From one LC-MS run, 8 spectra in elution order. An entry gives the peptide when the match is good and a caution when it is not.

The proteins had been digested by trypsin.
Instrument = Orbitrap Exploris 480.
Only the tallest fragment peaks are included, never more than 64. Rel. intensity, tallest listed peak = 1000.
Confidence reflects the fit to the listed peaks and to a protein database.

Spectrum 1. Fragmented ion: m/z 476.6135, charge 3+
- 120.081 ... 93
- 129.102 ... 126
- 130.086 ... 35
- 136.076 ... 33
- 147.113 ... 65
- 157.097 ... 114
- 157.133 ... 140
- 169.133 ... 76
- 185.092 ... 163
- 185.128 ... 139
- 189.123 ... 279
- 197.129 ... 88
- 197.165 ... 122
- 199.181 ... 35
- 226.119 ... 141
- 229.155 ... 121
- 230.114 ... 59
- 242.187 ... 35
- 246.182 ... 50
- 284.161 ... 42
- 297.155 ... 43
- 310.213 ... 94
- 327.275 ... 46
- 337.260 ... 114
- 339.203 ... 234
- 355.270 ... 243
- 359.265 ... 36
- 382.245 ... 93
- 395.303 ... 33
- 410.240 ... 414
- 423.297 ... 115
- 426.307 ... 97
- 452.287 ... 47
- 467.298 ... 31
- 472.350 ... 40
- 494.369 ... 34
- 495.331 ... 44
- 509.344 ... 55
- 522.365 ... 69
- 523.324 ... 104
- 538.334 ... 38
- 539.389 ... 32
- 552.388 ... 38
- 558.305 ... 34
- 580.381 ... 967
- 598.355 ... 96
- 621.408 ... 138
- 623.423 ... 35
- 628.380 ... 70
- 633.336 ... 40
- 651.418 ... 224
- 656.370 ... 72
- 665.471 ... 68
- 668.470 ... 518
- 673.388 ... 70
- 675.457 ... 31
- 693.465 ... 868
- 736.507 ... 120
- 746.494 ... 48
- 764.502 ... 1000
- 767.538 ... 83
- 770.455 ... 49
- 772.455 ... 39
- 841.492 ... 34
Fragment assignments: 147.113 is y1 +K | 246.182 is y2 +V | 359.265 is y3 +I | 673.388 is y6 +EQG | 772.455 is y7 +V | 242.187 is b2 +KI | 656.370 is b5 +DWL | 129.102 is y1-H2O | 130.086 is y1-NH3 | 229.155 is y2-NH3 | 339.203 is b3-H2O | 628.380 is a5
Candidate: KIDWLVEQGIVK, probability 0.75

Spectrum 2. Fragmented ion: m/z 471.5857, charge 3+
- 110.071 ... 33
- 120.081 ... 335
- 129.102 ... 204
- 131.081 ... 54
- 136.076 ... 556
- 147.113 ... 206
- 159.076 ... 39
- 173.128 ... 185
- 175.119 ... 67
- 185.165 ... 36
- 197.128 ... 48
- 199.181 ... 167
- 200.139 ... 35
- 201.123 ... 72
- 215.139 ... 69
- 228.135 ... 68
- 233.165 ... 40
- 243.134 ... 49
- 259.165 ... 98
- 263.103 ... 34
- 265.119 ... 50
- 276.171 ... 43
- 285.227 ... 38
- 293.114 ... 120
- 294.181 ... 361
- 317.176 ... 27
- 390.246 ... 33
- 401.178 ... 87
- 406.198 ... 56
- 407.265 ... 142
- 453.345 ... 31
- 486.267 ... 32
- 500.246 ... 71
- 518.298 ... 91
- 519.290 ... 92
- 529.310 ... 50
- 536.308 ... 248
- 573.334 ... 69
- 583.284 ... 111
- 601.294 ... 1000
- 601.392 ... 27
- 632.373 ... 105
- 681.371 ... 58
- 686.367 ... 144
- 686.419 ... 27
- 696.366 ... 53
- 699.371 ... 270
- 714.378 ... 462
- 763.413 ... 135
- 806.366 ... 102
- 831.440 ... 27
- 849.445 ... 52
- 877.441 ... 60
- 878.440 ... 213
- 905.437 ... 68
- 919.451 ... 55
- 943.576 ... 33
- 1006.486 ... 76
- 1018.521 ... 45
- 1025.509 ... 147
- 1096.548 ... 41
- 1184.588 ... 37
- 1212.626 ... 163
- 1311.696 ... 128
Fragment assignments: 175.119 is y1 +R | 390.246 is y3 +SK | 519.290 is y4 +E | 632.373 is y5 +L | 763.413 is y6 +M | 878.440 is y7 +D | 1025.509 is y8 +F | 1096.548 is y9 +A | 583.284 is y10-H2O++ | 199.181 is a2 | 120.081 is immonium F
Candidate: LISAFDMLESKR selected as M+3, probability 0.90

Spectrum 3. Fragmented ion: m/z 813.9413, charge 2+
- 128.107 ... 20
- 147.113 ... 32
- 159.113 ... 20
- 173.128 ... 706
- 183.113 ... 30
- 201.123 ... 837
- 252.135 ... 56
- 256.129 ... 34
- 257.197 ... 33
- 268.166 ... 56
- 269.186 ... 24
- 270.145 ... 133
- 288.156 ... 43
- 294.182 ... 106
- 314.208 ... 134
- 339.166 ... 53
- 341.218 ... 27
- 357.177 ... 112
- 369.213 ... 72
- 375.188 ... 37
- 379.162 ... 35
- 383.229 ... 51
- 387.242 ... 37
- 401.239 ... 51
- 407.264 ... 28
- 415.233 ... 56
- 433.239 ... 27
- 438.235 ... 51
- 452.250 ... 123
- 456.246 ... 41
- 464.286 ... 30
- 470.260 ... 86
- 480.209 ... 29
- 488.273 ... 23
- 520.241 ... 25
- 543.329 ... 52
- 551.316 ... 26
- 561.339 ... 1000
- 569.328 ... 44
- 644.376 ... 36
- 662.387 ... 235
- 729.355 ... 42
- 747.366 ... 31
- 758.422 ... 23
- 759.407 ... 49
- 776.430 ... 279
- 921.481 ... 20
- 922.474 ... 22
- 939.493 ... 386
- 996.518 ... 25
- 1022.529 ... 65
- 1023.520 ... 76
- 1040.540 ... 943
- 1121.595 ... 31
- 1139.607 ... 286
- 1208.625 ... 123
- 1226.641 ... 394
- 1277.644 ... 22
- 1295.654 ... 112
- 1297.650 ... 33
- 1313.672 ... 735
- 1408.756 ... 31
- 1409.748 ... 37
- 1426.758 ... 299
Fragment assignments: 147.113 is y1 +K | 294.182 is y2 +F | 407.264 is y3 +L | 464.286 is y4 +G | 561.339 is y5 +P | 662.387 is y6 +T | 776.430 is y7 +N | 939.493 is y8 +Y | 1040.540 is y9 +T | 1139.607 is y10 +V | 1226.641 is y11 +S | 1313.672 is y12 +S | 1426.758 is y13 +I | 201.123 is b2 +TV | 314.208 is b3 +I | 401.239 is b4 +S | 488.273 is b5 +S | 644.376 is y6-H2O | 758.422 is y7-H2O | 759.407 is y7-NH3 | 921.481 is y8-H2O | 922.474 is y8-NH3 | 1022.529 is y9-H2O | 1023.520 is y9-NH3 | 1121.595 is y10-H2O | 1208.625 is y11-H2O | 1295.654 is y12-H2O | 1408.756 is y13-H2O | 183.113 is b2-H2O | 383.229 is b4-H2O | 470.260 is b5-H2O | 569.328 is b6-H2O | 173.128 is a2 | 256.129 is int(TPG) | 268.166 is int(PGL) | 270.145 is int(ISS-H2O) | 288.156 is int(ISS) | 369.213 is int(TPGL) | 375.188 is int(SSVT) | 379.162 is int(TYN) | 415.233 is int(PGLF) | 480.209 is int(TYNT) | 1409.748 is y13-H2O isotope
Candidate: TVISSVTYNTPGLFK, probability 0.99

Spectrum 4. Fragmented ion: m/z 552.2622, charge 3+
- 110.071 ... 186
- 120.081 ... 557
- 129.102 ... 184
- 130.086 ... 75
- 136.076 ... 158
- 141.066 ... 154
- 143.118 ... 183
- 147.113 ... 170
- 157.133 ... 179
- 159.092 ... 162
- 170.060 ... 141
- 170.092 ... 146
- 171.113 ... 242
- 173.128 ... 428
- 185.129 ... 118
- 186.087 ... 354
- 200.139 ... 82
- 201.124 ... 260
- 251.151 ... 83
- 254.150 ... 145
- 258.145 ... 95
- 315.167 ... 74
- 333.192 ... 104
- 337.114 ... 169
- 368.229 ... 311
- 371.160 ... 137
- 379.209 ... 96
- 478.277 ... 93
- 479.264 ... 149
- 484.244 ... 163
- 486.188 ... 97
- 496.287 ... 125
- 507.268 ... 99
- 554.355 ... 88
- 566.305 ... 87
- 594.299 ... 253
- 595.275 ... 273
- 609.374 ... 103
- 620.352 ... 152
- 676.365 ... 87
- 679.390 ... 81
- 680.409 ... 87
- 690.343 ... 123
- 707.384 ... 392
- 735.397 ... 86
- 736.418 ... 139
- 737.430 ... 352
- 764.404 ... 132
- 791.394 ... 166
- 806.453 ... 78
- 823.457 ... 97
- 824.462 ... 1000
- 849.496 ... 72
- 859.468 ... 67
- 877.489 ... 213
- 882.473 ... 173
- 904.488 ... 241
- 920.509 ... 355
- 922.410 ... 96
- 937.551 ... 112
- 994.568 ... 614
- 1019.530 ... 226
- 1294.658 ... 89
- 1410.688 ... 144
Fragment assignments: 147.113 is y1 +K | 735.397 is y6 | 882.473 is y7 +F | 1019.530 is y8 +H | 1294.658 is y11 +GFA | 129.102 is y1-H2O | 130.086 is y1-NH3 | 200.139 is y2-H2O | 201.124 is y2-NH3 | 110.071 is immonium H | 120.081 is immonium F
Candidate: NMN(+0.98)GFAHFFIEQAK, probability 0.60; else N(+0.98)MNGFAHFFIEQAK, probability 0.15

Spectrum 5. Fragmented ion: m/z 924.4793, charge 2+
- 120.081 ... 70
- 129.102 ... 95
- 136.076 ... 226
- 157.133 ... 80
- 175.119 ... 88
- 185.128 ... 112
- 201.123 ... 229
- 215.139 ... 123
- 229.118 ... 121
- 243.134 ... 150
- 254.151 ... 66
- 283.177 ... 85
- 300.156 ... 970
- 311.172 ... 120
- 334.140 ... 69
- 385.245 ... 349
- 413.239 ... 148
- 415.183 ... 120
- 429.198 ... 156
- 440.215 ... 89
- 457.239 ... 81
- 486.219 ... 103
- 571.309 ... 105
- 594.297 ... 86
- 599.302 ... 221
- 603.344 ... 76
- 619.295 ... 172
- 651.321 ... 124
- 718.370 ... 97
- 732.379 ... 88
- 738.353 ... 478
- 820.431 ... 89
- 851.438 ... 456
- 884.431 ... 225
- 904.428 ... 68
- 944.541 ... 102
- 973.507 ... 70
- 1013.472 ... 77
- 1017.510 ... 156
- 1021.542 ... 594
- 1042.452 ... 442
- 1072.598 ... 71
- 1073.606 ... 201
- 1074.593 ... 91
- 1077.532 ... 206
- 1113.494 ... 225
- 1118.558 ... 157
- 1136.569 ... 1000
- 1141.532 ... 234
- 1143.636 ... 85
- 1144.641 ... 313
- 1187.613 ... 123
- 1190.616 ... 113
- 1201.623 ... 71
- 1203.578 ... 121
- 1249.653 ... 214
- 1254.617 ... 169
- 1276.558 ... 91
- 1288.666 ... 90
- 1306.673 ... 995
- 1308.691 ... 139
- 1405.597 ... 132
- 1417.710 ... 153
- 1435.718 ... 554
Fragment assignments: 457.239 is y4 | 594.297 is y5 +H | 651.321 is y6 +G | 738.353 is y7 +S | 851.438 is y8 +I | 1021.542 is y10 +GI | 1136.569 is y11 +D | 1249.653 is y12 +I | 1306.673 is y13 +G | 1435.718 is y14 +E | 185.128 is b2 +LA | 300.156 is b3 +D | 413.239 is b4 +I | 599.302 is b6 +EG | 884.431 is b9 +IDG | 215.139 is y2-H2O | 1118.558 is y11-H2O | 1288.666 is y13-H2O | 1417.710 is y14-H2O | 157.133 is a2 | 385.245 is a4 | 571.309 is a6 | 201.123 is int(IS) | 229.118 is int(DI) | 243.134 is int(IE) | 415.183 is int(DIEG) | 429.198 is int(ADIE)
Candidate: LADIEGIDGIISGHSHLT, probability 0.99

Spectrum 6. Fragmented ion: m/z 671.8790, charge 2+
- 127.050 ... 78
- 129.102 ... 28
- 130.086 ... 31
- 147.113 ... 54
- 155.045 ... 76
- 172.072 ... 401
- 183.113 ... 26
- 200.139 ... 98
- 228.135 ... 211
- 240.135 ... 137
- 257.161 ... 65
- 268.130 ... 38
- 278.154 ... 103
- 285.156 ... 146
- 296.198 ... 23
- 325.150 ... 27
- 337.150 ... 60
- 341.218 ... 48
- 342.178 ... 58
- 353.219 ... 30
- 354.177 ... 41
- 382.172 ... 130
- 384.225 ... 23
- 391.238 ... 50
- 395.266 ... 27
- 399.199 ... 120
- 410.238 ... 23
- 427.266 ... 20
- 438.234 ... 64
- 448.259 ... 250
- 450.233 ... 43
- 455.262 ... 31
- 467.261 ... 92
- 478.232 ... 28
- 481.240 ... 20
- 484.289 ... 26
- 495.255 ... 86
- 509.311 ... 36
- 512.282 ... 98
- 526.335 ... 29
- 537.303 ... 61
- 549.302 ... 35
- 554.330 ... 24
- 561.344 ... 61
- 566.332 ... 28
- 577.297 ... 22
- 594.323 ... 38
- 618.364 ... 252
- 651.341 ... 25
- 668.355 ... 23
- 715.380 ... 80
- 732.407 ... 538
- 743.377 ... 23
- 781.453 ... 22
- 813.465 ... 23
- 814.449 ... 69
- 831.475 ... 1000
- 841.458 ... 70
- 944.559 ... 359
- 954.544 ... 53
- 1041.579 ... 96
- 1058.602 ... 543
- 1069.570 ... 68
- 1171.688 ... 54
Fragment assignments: 147.113 is y1 +K | 278.154 is y2 +M | 391.238 is y3 +L | 448.259 is y4 +G | 561.344 is y5 +L | 618.364 is y6 +G | 732.407 is y7 +N | 831.475 is y8 +V | 944.559 is y9 +I | 1058.602 is y10 +N | 1171.688 is y11 +I | 172.072 is b2 +GN | 285.156 is b3 +I | 399.199 is b4 +N | 512.282 is b5 +I | 129.102 is y1-H2O | 130.086 is y1-NH3 | 715.380 is y7-NH3 | 814.449 is y8-NH3 | 1041.579 is y10-NH3 | 155.045 is b2-NH3 | 268.130 is b3-NH3 | 382.172 is b4-NH3 | 495.255 is b5-NH3 | 594.323 is b6-NH3 | 257.161 is a3 | 484.289 is a5 | 200.139 is int(NI-CO) | 228.135 is int(NI) | 341.218 is int(INI) | 342.178 is int(NIN) | 384.225 is int(IVNG) | 455.262 is int(NINI)
Candidate: GNINIVNGLGLMK, probability 0.99

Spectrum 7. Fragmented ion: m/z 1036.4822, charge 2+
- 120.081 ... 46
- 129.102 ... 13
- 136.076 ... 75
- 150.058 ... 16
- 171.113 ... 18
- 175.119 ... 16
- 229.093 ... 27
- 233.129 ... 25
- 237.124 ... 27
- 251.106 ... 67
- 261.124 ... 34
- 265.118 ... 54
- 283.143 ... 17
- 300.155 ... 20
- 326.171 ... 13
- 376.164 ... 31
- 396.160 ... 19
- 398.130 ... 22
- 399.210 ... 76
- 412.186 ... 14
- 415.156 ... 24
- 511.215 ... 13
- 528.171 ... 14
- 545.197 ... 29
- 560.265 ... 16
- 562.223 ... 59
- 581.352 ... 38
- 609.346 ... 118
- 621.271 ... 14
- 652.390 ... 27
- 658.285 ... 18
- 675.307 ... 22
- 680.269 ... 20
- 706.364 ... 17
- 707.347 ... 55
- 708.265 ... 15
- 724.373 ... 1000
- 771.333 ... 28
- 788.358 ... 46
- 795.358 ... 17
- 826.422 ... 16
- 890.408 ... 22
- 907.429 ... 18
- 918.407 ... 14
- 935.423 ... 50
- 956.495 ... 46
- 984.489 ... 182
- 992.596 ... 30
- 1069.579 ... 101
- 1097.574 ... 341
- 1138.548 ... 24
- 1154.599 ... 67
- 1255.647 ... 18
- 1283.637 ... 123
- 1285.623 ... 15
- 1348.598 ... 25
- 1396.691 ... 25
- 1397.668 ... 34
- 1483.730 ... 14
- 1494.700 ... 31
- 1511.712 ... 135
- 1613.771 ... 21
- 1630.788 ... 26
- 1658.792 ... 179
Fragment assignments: 150.058 is y1 +M | 251.106 is y2 +T | 1348.598 is y11 | 399.210 is b3 +RQN | 609.346 is b5 +PL | 724.373 is b6 +D | 984.489 is b8 +PY | 1097.574 is b9 +I | 1154.599 is b10 +G | 1283.637 is b11 +E | 1397.668 is b12 +N | 1511.712 is b13 +N | 1658.792 is b14 +F | 396.160 is y3-H2O | 706.364 is b6-H2O | 707.347 is b6-NH3 | 1494.700 is b13-NH3 | 581.352 is a5 | 956.495 is a8 | 1069.579 is a9 | 1255.647 is a11 | 1483.730 is a13 | 1630.788 is a14 | 171.113 is int(IG) | 229.093 is int(NN) | 233.129 is int(PY-CO) | 237.124 is int(YT-CO) | 261.124 is int(PY) | 265.118 is int(YT) | 300.155 is int(IGE) | 326.171 is int(PLD) | 376.164 is int(NNF) | 412.186 is int(FYT) | 415.156 is int(GENN) | 120.081 is immonium F | 136.076 is immonium Y
Candidate: RQNPLDPYIGENNFYTM, probability 0.99

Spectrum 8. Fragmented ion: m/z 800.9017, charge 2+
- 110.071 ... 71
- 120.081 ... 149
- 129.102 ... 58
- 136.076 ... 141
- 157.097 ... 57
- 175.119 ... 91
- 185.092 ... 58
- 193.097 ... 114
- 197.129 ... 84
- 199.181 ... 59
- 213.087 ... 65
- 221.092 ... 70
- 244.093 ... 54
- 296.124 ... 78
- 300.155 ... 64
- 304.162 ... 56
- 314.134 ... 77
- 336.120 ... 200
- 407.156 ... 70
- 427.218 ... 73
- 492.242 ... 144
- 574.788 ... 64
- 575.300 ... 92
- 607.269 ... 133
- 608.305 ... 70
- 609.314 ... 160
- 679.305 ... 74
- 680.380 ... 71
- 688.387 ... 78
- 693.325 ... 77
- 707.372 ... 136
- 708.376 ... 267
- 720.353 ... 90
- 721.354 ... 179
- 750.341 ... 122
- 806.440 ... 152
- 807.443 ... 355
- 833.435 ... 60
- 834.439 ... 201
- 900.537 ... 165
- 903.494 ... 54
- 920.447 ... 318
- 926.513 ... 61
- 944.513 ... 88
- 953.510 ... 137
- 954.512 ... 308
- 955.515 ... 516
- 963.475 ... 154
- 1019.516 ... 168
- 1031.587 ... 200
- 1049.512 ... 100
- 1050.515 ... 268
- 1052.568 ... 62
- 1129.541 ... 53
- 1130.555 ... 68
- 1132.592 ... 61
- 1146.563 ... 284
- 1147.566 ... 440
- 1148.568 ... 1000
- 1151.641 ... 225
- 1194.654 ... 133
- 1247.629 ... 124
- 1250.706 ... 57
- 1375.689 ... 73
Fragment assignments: 575.300 is y5 | 688.387 is y6 +I | 900.537 is y8 +VI | 1031.587 is y9 +M | 1194.654 is y10 +Y | 221.092 is b2 +GY | 336.120 is b3 +D | 407.156 is b4 +A | 129.102 is y1-H2O | 193.097 is a2 | 136.076 is immonium Y
Candidate: GYDAYMVIIDAIEK, probability 0.90